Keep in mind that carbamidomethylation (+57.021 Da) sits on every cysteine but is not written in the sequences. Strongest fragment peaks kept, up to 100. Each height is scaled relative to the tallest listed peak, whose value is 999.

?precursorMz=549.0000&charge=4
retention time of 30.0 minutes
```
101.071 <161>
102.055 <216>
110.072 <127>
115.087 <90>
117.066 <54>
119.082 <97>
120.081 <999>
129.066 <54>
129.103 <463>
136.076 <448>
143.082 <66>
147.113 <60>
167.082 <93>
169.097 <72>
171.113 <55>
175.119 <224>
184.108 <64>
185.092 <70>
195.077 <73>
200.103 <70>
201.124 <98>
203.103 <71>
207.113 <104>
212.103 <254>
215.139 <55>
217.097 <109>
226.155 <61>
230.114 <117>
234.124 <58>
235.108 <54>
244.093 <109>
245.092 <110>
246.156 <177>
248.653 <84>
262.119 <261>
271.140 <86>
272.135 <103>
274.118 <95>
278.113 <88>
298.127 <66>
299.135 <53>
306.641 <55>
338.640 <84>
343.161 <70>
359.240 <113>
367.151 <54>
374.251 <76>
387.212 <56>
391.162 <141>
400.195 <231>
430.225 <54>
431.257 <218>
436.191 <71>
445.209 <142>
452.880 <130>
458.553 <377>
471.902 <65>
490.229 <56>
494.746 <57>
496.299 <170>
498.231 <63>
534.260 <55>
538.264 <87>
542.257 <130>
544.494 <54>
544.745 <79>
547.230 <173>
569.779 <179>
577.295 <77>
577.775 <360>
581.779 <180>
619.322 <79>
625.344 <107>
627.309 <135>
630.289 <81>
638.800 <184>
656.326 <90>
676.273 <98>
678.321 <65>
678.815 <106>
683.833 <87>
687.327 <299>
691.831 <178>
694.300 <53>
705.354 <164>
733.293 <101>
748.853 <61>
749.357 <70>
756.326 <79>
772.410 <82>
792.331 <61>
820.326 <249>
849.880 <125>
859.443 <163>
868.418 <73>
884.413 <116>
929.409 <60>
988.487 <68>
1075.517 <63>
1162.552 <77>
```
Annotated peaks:
| m/z | ion |
|---|---|
| 175.119 | y1 +R |
| 246.156 | y2 +A |
| 359.240 | y3 +I |
| 496.299 | y4 +H |
| 248.653 | y4++ |
| 625.344 | y5 +E |
| 772.410 | y6 +F |
| 859.443 | y7 +S |
| 430.225 | y7++ |
| 988.487 | y8 +E |
| 494.746 | y8++ |
| 1075.517 | y9 +S |
| 538.264 | y9++ |
| 1162.552 | y10 +S |
| 581.779 | y10++ |
| 638.800 | y11++ +N |
| 687.327 | y12++ +P |
| 458.553 | y12+++ |
| 272.135 | b2 +RD |
| 400.195 | b3 +Q |
| 547.230 | b4 +M[Oxidation] |
| 274.118 | b4++ |
| 676.273 | b5 +E |
| 338.640 | b5++ |
| 733.293 | b6 +G |
| 367.151 | b6++ |
| 820.326 | b7 +S |
| 630.289 | y11-NH3++ |
| 678.321 | y12-H2O++ |
| 678.815 | y12-NH3++ |
| 756.326 | b7-CH4SO |
| 792.331 | a7 |
| 544.494 | precursor-H2O++++ |
| 544.745 | precursor-NH3++++ |
| 167.082 | internal SP-H2O |
| 184.108 | internal PN-CO |
| 185.092 | internal SP |
| 207.113 | internal SF-CO |
| 212.103 | internal PN |
| 217.097 | internal SF-H2O |
| 235.108 | internal SF |
| 244.093 | internal DQ |
| 299.135 | internal SPN |
| 101.071 | imm Q |
| 102.055 | imm E |
| 110.072 | imm H |
| 120.081 | imm F |
Proposed sequence: RDQM[Oxidation]EGSPNSSESFEHIAR
Assignment confidence: 90%
Modified residues: oxidation on M4 | Chemical formula: C88H137N29O35S | Error: +7.1 ppm | Bonds covered: 17 of 18 | Protein: Protein PRRC2C (PRRC2C, Q9Y520) | Organism: Homo sapiens | Measured neutral mass: 2191.971 Da

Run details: Sampled organism(s): Homo sapiens. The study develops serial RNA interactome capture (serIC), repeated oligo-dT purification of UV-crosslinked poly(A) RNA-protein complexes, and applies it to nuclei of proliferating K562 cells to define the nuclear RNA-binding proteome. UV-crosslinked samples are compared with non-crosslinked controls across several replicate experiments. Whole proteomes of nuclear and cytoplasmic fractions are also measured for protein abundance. The sample: strain: K562; material: cytoplasmic fraction; extract: total protein; method: nanoLC-MS/MS Q Exactive Plus, data-dependent. Proteins were digested with trypsin. For these spectra the fragmentation method was HCD.